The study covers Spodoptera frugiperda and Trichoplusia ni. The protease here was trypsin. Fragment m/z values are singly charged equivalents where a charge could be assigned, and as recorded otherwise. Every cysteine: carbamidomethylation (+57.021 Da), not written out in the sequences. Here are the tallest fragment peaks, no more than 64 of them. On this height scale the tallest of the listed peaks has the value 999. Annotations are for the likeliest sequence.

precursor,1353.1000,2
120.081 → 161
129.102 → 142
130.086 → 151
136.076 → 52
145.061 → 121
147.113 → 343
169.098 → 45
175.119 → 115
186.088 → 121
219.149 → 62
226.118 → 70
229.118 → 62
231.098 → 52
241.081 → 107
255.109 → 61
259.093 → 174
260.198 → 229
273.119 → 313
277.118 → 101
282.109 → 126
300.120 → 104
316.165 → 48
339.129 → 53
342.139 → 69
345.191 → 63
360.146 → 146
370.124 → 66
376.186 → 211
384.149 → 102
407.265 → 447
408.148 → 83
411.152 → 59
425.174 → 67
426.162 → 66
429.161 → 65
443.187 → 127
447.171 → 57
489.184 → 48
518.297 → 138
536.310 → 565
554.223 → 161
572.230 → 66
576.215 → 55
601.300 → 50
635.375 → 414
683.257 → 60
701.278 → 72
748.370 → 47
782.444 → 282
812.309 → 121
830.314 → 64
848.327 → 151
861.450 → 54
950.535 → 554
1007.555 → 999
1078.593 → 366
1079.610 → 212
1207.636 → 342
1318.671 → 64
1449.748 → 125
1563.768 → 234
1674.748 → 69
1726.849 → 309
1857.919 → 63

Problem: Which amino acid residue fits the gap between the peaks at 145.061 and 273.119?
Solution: A gap of 128.058 fits glutamine (Q), residue mass 128.059.

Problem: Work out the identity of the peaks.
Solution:
120.081	immonium F
129.102	y1-H2O+
130.086	y1-NH3+
136.076	immonium Y
145.061	b2+
147.113	y1+
169.098	int PA
186.088	int GQ
226.118	int AGP
229.118	int VE
231.098	int TE
241.081	int EE-H2O
255.109	b3-H2O+
259.093	int EE
260.198	y2+
273.119	b3+
277.118	int EF
316.165	int PAF
342.139	b4-H2O+
376.186	int FVE
407.265	y3+
443.187	b5-H2O+
447.171	int STEE
489.184	int TEEE
518.297	y4-H2O+
536.310	y4+
572.230	b6-H2O+
635.375	y5+
701.278	b7-H2O+
782.444	y6+
830.314	b8-H2O+
848.327	b8+
950.535	y8+
1007.555	y9+
1078.593	y10+
1207.636	y11+
1318.671	y12-NH3+
1449.748	y13+
1563.768	y14+
1726.849	y15+

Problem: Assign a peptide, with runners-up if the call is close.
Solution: SGQSTEEEMYNNQEAGPAFVEFLK
Confidence: 0.99

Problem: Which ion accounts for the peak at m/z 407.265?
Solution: The peak at m/z 407.265 belongs to y3+, i.e. the last 3 residues (FLK), charge 1+.